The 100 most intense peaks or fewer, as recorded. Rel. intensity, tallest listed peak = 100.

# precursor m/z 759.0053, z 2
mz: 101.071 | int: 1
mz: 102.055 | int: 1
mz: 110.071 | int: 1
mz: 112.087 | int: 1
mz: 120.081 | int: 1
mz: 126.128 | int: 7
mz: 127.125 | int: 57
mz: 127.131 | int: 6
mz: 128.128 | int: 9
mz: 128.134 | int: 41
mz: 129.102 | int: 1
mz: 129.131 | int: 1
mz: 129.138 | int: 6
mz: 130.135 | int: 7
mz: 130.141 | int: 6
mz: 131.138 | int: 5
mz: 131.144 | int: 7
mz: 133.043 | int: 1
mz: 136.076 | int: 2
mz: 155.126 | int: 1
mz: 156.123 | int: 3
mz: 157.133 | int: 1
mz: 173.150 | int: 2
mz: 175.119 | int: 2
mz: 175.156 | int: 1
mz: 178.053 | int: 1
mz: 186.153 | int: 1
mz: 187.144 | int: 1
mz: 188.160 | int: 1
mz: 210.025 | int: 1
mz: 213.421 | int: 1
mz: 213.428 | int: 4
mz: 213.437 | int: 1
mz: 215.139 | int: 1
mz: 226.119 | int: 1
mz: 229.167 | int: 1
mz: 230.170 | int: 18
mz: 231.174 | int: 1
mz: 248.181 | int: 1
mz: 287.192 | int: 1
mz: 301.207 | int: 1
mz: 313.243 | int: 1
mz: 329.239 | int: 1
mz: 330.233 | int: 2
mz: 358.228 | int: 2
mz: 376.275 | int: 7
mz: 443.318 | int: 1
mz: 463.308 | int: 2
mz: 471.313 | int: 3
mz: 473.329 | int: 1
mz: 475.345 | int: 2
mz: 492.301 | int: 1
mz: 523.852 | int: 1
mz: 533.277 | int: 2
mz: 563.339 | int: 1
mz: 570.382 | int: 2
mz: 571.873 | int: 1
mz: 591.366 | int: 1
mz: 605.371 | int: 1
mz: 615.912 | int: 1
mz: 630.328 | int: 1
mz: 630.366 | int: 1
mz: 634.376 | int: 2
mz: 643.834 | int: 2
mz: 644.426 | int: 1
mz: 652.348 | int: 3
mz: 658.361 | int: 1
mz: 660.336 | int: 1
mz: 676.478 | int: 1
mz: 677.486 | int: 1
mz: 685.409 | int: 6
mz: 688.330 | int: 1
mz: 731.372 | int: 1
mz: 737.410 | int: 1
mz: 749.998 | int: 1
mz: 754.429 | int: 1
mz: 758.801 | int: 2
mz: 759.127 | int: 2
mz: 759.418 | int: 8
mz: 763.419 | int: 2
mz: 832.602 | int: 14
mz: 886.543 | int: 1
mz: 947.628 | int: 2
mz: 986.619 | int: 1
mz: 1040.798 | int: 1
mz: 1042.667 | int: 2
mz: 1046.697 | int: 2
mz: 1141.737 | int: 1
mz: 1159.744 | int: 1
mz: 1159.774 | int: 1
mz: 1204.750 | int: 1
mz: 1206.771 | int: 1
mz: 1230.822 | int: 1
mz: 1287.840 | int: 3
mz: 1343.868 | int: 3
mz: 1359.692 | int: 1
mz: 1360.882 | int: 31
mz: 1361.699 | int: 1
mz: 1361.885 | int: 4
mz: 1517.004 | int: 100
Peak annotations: 126.128 [tag reporter], 127.125 [tag reporter], 127.131 [tag reporter], 128.128 [tag reporter], 128.134 [tag reporter], 129.131 [tag reporter], 129.138 [tag reporter], 130.135 [tag reporter], 130.141 [tag reporter], 131.138 [tag reporter], 131.144 [tag reporter], 230.170 [intact tag], 231.174 [intact tag isotope], 287.192 [b1], 330.233 [a2], 358.228 [b2], 376.275 [y1], 443.318 [a3], 471.313 [b3], 475.345 [y2], 523.852 [y5++], 570.382 [b4], 615.912 [y7++], 685.409 [b5], 749.998 [prec-H2O++], 832.602 [y3], 947.628 [y4], 1042.667 [b6], 1046.697 [y5], 1141.737 [b7], 1159.774 [y6], 1230.822 [y7], 1517.004 [prec]
Putative IDs:
1. [TMT6plex]-GALVDK[TMT6plex]VK[TMT6plex] - 0.99
Elemental formula: C61[13C]12H128N13[15N]3O17 | Intensity explained: 74% | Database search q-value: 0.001 | Protein match: Collagen alpha-1(VI) chain (COL6A1, P12109) | Location: 56-63 | Species: Homo sapiens | Termini: one end was not made by the enzyme | Order not fixed by the main ion series: none

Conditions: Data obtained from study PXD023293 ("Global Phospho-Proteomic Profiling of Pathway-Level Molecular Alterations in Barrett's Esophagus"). The sample was obtained from Homo sapiens. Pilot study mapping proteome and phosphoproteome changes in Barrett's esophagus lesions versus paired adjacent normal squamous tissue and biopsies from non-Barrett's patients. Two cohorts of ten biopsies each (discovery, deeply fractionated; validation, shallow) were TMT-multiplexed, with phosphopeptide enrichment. Sample conditions: material: esophageal biopsy; multiplexed: Barrett's esophagus, paired adjacent normal and non-Barrett's control biopsies. The enzyme used for digestion was trypsin. Which instrument? Q Exactive HF-X. Fragment m/z values are singly charged equivalents where a charge could be assigned, and as recorded otherwise.